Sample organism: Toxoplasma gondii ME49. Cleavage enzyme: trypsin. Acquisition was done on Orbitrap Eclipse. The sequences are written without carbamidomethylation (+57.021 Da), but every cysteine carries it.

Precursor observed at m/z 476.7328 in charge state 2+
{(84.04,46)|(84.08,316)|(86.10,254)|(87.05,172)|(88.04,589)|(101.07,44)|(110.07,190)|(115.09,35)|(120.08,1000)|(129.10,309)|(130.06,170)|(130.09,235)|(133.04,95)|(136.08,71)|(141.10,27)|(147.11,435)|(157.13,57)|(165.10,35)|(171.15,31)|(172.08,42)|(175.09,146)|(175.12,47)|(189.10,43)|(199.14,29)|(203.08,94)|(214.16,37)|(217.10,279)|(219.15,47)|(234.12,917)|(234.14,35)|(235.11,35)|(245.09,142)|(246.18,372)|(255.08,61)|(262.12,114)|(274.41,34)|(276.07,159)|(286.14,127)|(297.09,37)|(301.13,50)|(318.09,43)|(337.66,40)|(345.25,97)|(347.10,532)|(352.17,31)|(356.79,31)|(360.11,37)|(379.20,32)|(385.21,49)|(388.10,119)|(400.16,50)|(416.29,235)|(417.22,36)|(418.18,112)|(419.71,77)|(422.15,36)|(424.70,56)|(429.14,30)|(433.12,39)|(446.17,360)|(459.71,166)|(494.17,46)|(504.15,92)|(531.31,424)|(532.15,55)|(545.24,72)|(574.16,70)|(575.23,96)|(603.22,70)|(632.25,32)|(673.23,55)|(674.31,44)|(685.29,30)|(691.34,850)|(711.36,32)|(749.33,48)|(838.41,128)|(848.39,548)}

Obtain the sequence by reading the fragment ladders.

The precursor m/z of 476.7328 at charge 2+ translates to a neutral mass of 951.451 Da.

y fragments, read from the C-terminus, starting with one water and one proton (19.018):
y1 147.11: +128.09 = K
y2 246.18: +99.07 = V
y3 345.25: +99.07 = V
y4 416.29: +71.04 = A
y5 531.31: +115.02 = D
y6 691.34: +160.03 = C(+57.02)
y7 838.41: +147.07 = F
Remaining mass between the last y ion and MH+: 114.05 = N

Beginning at a proton (1.007), read the b ions from the N-terminus:
b2 262.12: +261.11 = a gap consistent with F + N
b3 422.15: +160.03 = C(+57.02)

Peptide: NFCDAVVK | calculated mass: 951.448 Da.

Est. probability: 99%
Interpreted peaks: 147.11 (y1), 246.18 (y2), 345.25 (y3), 416.29 (y4), 531.31 (y5), 691.34 (y6), 838.41 (y7), 419.71 (y7^2), 262.12 (b2), 422.15 (b3), 129.10 (y1-H2O), 130.09 (y1-NH3), 337.66 (y6-NH3^2), 245.09 (b2-NH3), 87.05 (a1), 234.12 (a2), 171.15 (internal-VV-CO), 199.14 (internal-VV), 276.07 (internal-CD), 286.14 (internal-DAV), 347.10 (internal-CDA), 385.21 (internal-DAVV), 446.17 (internal-CDAV), 494.17 (internal-FCDA), 84.08 (imm K-NH3), 88.04 (imm D), 120.08 (imm F), 133.04 (imm C(cam))